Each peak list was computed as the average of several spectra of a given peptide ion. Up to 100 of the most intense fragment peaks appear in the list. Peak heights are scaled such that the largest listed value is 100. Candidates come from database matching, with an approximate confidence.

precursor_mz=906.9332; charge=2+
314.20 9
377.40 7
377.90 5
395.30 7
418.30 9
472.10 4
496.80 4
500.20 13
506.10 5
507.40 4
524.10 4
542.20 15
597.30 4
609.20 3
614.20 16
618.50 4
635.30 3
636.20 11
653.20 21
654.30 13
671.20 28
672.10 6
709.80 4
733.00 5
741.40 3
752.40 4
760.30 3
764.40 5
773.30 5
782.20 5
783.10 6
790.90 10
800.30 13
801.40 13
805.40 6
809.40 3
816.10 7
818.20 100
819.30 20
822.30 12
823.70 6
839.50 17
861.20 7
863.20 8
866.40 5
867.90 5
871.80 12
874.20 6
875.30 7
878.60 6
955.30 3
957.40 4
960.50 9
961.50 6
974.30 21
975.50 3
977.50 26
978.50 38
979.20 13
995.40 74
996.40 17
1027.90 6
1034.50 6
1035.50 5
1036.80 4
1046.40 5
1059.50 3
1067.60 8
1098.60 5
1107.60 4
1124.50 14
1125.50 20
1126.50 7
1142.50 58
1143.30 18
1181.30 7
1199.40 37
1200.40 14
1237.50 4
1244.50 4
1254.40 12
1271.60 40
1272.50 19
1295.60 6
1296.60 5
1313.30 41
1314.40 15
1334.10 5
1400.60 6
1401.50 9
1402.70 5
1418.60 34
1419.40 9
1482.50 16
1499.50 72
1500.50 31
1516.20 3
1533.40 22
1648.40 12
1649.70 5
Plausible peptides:
1. TIVWNGPAGVFEFDNF - 0.99
Elemental formula: C87H117N19O24 | Theoretical neutral mass: 1811.8519 Da | Cleavages seen: 7 of 15 | Order not shown by the fragments: T1-V3, G6-A8, G9-V10, F11-E12, D14-F16
What each peak is: b3 (314.20), a4 (472.10), b4 (500.20), y4-H2O (524.10), y4 (542.20), b5-NH3 (597.30), b5 (614.20), b6-H2O (653.20), b6 or y5 (671.20), y6-H2O (800.30), y6 (818.20), y6 13C (819.30), b8-NH3 (822.30), y8 (974.30), b10-H2O (977.50), b10 (995.40), b10 13C (996.40), b11-H2O (1124.50), b11-NH3 (1125.50), b11-NH3 13C (1126.50), b11 or y10 (1142.50), y11 (1199.40), y11 13C (1200.40), b12-NH3 (1254.40), b12 (1271.60), b12 13C (1272.50), y12 (1313.30), y12 13C (1314.40), b13-H2O (1400.60), b13-NH3 (1401.50), b13-NH3 13C (1402.70), b13 (1418.60), b13 13C (1419.40), y13-NH3 (1482.50), y13 (1499.50), y13 13C (1500.50)

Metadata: The sample was obtained from Schizosaccharomyces pombe. The method of fragmentation was CID. Fragment tolerance: 0.5 m/z.